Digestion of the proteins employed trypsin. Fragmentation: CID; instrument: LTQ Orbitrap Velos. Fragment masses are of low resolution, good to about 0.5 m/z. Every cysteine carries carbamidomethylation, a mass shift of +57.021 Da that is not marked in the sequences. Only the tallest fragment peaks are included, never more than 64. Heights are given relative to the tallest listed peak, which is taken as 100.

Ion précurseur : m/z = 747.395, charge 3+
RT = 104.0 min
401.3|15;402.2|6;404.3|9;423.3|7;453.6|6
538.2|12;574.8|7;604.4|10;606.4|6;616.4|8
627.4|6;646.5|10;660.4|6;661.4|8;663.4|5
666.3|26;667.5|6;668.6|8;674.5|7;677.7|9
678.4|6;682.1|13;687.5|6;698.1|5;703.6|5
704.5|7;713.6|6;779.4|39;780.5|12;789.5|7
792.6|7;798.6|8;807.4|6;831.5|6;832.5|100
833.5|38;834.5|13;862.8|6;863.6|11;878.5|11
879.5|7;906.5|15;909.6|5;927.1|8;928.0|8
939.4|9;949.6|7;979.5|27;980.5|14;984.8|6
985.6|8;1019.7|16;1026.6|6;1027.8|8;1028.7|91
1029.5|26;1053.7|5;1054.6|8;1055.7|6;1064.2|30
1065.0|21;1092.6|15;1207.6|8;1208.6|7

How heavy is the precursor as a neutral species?
The neutral mass is 2239.163 Da, from (m/z − 1.00728) × 3.

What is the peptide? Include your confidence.
1. IASDEEIQGTK[+4.0251]DAVIQDLER[+6.0201] - 0.99

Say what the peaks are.
y3 (423.3), y4 (538.2), b12²⁺ (646.5), y5 (666.3), y5 13C (667.5), y12²⁺ (677.7), b13²⁺ (682.1), y6 (779.4), y6 13C (780.5), y14²⁺ (798.6), y7 (878.5), y7 13C (879.5), b17²⁺ (909.6), y8 (949.6), y18²⁺ (1028.7), y19²⁺ (1064.2)